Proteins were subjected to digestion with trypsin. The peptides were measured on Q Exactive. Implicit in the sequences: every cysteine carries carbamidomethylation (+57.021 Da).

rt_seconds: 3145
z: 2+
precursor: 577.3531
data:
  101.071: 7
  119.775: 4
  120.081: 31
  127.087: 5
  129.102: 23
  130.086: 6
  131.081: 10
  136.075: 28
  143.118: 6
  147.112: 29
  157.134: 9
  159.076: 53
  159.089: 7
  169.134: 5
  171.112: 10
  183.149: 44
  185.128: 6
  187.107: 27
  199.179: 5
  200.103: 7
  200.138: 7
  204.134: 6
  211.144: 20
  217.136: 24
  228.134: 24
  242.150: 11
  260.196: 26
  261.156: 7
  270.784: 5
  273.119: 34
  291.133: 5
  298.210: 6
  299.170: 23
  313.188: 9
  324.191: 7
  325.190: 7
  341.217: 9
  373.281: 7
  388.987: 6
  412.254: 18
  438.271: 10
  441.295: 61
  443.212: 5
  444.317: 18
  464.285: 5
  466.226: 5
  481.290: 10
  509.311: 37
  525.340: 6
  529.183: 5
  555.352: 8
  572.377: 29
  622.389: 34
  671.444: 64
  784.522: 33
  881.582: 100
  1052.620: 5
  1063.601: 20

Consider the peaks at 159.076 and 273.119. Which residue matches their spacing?
Gap: 114.043 | Match: asparagine (N) | Residue mass: 114.043

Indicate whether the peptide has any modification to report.
None to report.

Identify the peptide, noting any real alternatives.
TGNPLVQAILK - strong

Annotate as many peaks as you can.
immonium Q	101.071
y1-H2O	129.102
y1-NH3	130.086
a2	131.081
y1	147.112
internal-AI-CO	157.134
b2	159.076
internal-PL-CO	183.149
internal-AI	185.128
internal-QA	200.103
internal-VQ-CO	200.138
internal-PL	211.144
internal-VQ	228.134
y2	260.196
b3	273.119
internal-AIL	298.210
internal-VQA	299.170
internal-QAI	313.188
internal-LVQ	341.217
y3	373.281
internal-LVQA	412.254
internal-PLVQ	438.271
y8 2+	441.295
y4	444.317
b5-NH3	466.226
internal-PLVQA	509.311
y5-NH3	555.352
y5	572.377
internal-PLVQAI	622.389
y6	671.444
y7	784.522
y8	881.582